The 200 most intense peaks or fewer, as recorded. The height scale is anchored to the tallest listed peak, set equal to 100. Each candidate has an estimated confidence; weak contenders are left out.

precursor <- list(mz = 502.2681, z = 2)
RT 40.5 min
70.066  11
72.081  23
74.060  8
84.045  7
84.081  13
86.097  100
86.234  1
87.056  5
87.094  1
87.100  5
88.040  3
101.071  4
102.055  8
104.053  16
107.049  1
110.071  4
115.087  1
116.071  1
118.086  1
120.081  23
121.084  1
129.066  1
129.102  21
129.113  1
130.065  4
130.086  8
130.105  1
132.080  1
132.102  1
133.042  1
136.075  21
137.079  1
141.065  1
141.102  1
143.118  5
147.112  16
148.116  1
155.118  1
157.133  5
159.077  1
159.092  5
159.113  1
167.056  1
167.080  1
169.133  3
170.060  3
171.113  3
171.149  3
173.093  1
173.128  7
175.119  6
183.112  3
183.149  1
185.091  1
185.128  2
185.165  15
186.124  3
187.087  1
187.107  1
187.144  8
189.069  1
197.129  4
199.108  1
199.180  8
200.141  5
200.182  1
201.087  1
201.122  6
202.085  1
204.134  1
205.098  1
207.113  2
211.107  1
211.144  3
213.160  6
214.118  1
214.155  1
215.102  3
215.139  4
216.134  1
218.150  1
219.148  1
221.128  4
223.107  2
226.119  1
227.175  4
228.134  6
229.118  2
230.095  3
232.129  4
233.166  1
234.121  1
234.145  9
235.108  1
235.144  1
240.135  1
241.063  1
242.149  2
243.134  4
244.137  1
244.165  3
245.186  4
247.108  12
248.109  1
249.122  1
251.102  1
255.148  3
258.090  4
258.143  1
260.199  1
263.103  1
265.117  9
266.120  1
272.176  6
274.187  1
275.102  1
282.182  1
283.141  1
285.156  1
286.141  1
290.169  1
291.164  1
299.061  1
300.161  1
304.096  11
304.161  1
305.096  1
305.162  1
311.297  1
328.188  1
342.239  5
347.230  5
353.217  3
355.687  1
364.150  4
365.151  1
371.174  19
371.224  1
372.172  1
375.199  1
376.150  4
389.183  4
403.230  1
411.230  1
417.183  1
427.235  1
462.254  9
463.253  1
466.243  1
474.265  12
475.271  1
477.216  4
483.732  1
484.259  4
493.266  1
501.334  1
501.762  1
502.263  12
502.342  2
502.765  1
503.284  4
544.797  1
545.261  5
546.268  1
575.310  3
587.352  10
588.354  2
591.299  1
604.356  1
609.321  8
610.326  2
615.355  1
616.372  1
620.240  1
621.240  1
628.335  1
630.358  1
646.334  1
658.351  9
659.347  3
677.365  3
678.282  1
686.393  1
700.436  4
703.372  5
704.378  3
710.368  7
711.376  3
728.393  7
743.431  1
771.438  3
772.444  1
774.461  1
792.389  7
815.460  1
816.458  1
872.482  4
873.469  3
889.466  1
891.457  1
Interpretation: MGDLIAERV
ID confidence: 0.70
Not ruled out: something else 0.30
Observed mass: 1002.522 Da
Peak annotations: V immonium 72.081, E-H2O immonium 84.045, L/I immonium 86.097, D immonium 88.040, E immonium 102.055, M immonium 104.053, y1 118.086, R immonium 129.113, b2 189.069, y2 274.187, int(GDL) 286.141, b3 304.096, b3 isotope 305.096, a4 389.183, y3 403.230, b4 417.183, y4 474.265, y4 isotope 475.271, parent-H2O²⁺ 493.266, parent²⁺ 502.263, parent²⁺ isotope 502.765, y5 587.352, y5 isotope 588.354, y6 700.436, y7 815.460, y7 isotope 816.458, y8 872.482

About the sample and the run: The proteins underwent trypsin digestion.